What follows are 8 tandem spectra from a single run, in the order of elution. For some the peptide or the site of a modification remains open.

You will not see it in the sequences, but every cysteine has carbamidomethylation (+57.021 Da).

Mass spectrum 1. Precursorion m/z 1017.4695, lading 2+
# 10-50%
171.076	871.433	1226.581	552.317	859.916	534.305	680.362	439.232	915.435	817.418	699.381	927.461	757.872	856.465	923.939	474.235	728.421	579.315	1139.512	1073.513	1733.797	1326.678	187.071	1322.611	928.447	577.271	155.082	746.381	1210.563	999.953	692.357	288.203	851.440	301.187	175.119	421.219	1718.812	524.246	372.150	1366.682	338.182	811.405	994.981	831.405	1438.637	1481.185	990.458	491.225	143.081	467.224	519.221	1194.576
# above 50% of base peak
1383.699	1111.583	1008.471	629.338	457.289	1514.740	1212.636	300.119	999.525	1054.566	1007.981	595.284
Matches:
* GEQGFMGNTGPTGAVGDRGPK isolated at M+1: highly likely
Modified residues: none
Share of listed intensity explained: 48%
Identified fragments:
y3+ 301.187
y4+ 457.289
y6+ 629.338
y9+ 856.465
y11+ 1054.566
y12+ 1111.583
y13+ 1212.636
y14+ 1326.678
y15+ 1383.699
y15++ 692.357
y16+ 1514.740
y16++ 757.872
y17++ 831.405
y18+ 1718.812
y18++ 859.916
y19++ 923.939
b2+ 187.071
b4+ 372.150
b5+ 519.221
y15-NH3+ 1366.682
y19-NH3++ 915.435
a5+ 491.225
parent-H2O++ 1007.981
parent-NH3++ 1008.471
int GP 155.082

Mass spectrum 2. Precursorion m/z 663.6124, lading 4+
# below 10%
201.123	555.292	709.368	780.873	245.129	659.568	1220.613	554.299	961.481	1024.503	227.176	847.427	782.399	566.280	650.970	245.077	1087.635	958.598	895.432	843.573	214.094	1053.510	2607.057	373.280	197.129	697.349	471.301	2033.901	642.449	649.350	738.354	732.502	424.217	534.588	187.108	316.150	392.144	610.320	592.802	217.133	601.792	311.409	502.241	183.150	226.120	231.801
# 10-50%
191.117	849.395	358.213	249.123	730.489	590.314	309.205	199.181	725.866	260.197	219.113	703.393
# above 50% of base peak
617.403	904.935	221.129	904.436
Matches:
* TFEQLHSTIGHQALEDILPFLLK isolated at M+1: highly likely
Modified residues: none
Share of listed intensity explained: 60%
Identified fragments:
y2+ 260.197
y3+ 373.280
y5+ 617.403
y5++ 309.205
y6+ 730.489
y7+ 843.573
y8+ 958.598
y9+ 1087.635
b2+ 249.123
b14++ 782.399
b16++ 904.436
b6-H2O+ 738.354
b16-H2O++ 895.432
a2+ 221.129
int IL-CO 199.181
int PF-CO 217.133
int IL 227.176
int ED 245.077
int PF 245.129
int LPF 358.213
b16++ iso1 904.935

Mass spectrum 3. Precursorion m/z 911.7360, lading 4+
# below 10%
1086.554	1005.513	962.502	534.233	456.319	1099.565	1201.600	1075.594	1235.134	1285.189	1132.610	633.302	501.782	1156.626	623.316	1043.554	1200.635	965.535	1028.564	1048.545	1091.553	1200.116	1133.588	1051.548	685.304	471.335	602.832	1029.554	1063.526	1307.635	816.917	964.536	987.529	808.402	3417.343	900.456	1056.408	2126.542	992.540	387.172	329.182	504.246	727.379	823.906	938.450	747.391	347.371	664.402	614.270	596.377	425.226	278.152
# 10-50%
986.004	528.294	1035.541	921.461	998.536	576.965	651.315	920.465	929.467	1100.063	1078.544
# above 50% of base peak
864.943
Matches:
* VSGPYFPTLLGLSLQ[Deamidated]VLEPPQHGALQKEDGPQAR: more likely than not
* VSGPYFPTLLGLSLQVLEPPQHGALQKEDGPQAR isolated at M+1: less likely
The 1 Da shift has two readings: isotope or deamidation.
Identified fragments, taking the likeliest candidate:
y5+ 528.294
y8+ 900.456
y16++ 864.943
y16+++ 576.965
y17++ 929.467
y18++ 986.004
y19++ 1035.541
y20++ 1100.063
y22++ 1200.116
y24++ 1285.189
y28+++ 998.536
b5+ 504.246
b6+ 651.315
b9+ 962.502
b10+ 1075.594
b11+ 1132.610
b32+++ 1133.588
y17-H2O++ 920.465
y20-NH3++ 1091.553
b6-H2O+ 633.302
a6+ 623.316

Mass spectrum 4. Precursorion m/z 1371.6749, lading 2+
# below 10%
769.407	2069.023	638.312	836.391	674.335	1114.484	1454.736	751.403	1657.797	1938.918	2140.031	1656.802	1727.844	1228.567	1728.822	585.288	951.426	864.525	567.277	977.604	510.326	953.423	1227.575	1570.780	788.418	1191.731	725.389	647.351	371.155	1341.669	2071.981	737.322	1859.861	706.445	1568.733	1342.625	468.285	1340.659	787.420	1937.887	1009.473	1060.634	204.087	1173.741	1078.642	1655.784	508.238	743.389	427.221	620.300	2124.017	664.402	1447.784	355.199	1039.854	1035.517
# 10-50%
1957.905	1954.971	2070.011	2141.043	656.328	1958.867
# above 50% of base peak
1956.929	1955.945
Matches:
* GTETTLALPMASDLLLYDVTEN[Deamidated]SMR: highly likely
Modified residues: deamidation on N22
Error: +7.8 ppm
Share of listed intensity explained: 36%
Identified fragments:
y10+ 1228.567
y11+ 1341.669
y12+ 1454.736
y14+ 1656.802
y15+ 1727.844
y17+ 1955.945
y18+ 2069.023
y19+ 2140.031
b7+ 674.335
b8+ 787.420
y17-H2O+ 1937.887
y17-NH3+ 1938.918
b4-H2O+ 371.155
b6-H2O+ 585.288
b7-H2O+ 656.328
b8-H2O+ 769.407
y14+ iso1 1657.797
y18+ iso1 2070.011

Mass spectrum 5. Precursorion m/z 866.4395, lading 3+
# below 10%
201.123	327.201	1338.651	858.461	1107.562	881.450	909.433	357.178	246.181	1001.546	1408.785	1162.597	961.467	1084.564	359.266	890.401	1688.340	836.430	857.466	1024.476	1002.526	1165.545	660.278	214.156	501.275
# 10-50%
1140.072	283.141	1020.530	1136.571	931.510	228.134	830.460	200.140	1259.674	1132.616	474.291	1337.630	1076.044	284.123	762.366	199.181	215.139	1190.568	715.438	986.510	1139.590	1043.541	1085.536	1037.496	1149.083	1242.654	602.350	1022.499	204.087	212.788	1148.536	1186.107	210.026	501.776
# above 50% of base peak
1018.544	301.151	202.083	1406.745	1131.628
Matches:
* NSVQQFYSHVFQISTDLQDLVK isolated at M+1: highly likely
Modified residues: none
Share of listed intensity explained: 66%
Identified fragments:
y2+ 246.181
y3+ 359.266
y4+ 474.291
y5+ 602.350
y6+ 715.438
y7+ 830.460
y8+ 931.510
y9+ 1018.544
y10+ 1131.628
y11+ 1259.674
y12+ 1406.745
y17++ 1020.530
y18++ 1084.564
b2+ 202.083
b3+ 301.151
b10+ 1190.568
b11+ 1337.630
y11-NH3+ 1242.654
y18-NH3++ 1076.044
y19-H2O++ 1139.590
y19-NH3++ 1140.072
b3-H2O+ 283.141
b3-NH3+ 284.123
int VQ-CO 200.140
int IS 201.123
int VQ 228.134
int DLQ 357.178

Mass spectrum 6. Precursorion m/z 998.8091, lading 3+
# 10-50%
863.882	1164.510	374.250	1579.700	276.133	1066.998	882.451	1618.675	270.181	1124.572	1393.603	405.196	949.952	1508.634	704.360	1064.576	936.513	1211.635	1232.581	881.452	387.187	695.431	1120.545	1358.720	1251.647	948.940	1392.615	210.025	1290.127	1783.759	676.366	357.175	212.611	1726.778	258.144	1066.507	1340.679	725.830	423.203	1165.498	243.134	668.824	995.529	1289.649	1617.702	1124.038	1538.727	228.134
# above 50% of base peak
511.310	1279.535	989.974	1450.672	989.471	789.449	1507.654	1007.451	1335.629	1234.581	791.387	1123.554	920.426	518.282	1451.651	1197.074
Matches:
* LKEAYALFQFFQDLDDEESWIEEK isolated at M+1: highly likely
Modified residues: none
Share of listed intensity explained: 35%
Identified fragments:
y3+ 405.196
y4+ 518.282
y5+ 704.360
y6+ 791.387
y7+ 920.426
y9+ 1164.510
y10+ 1279.535
y11+ 1392.615
y12+ 1507.654
b6+ 676.366
b7+ 789.449
b8+ 936.513
b9+ 1064.576
b10+ 1211.635
b11+ 1358.720
y2-H2O+ 258.144
y3-H2O+ 387.187
y13-H2O+ 1617.702
y13-NH3+ 1618.675
b11-H2O+ 1340.679
int QDL 357.175
int FQF 423.203

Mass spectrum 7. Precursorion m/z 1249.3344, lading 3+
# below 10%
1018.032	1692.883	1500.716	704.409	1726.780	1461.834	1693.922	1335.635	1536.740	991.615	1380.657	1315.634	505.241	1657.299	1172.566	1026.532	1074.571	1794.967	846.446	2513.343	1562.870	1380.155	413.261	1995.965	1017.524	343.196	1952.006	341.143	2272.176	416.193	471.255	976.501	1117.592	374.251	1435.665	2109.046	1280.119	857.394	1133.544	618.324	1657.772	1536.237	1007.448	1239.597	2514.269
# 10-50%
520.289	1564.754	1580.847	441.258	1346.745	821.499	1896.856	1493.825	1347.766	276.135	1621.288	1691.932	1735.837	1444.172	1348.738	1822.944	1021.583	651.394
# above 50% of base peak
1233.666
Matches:
* RGGAVPIGIGIGNADITEMQTISFIPDFAVAIPTFR isolated at M+1: highly likely
Modified residues: none
Share of listed intensity explained: 60%
Identified fragments:
y4+ 520.289
y6+ 704.409
y9+ 1021.583
y11+ 1233.666
y12+ 1346.745
y13+ 1493.825
y14+ 1580.847
y15+ 1693.922
y16+ 1794.967
b5+ 441.258
b7+ 651.394
b9+ 821.499
b11+ 991.615
b15+ 1348.738
b16+ 1461.834
b17+ 1562.870
b18+ 1691.932
b18++ 846.446
b19+ 1822.944
b21++ 1026.532
b21-H2O++ 1017.524
b21-NH3++ 1018.032
b22-NH3++ 1074.571
b23-H2O++ 1117.592
a5+ 413.261
int QTI 343.196

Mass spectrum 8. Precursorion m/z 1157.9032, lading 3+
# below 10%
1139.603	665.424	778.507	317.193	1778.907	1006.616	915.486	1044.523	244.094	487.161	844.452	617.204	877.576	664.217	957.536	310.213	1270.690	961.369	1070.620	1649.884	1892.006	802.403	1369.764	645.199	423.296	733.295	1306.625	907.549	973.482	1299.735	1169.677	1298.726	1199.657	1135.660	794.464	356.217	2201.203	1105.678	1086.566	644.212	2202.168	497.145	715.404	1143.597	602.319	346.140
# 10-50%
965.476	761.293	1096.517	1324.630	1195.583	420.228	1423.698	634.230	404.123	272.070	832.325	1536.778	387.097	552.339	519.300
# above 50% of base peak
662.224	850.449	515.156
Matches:
* QCDQFVAEYEPVLIEILVEVMDPSFVCLK isolated at M+1: highly likely
* Q[Deamidated]CDQFVAEYEPVLIEILVEVMDPSFVCLK: less likely
The 1 Da shift has two readings: isotope or deamidation.
Modified residues: only the fixed ones
Share of listed intensity explained: 74%
Identified fragments, taking the likeliest candidate:
y3+ 420.228
y4+ 519.300
y7+ 850.449
y8+ 965.476
y9+ 1096.517
y10+ 1195.583
y11+ 1324.630
y12+ 1423.698
y13+ 1536.778
y15+ 1778.907
y16+ 1892.006
y19+ 2201.203
b3+ 404.123
y11-H2O+ 1306.625
b2-NH3+ 272.070
b3-NH3+ 387.097
b4-NH3+ 515.156
b5-NH3+ 662.224
b6-NH3+ 761.293
b7-NH3+ 832.325
b8-NH3+ 961.369
int DQ 244.094
int PVL 310.213
int LIE 356.217
int PVLI 423.296
int PVLIE 552.339
int PVLIEI 665.424

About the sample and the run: The sample is from Homo sapiens. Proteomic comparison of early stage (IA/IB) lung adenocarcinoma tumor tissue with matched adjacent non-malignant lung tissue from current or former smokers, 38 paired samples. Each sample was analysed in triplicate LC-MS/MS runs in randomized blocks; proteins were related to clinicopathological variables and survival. Peptides were produced with trypsin as the protease. Fragmentation was carried out by HCD.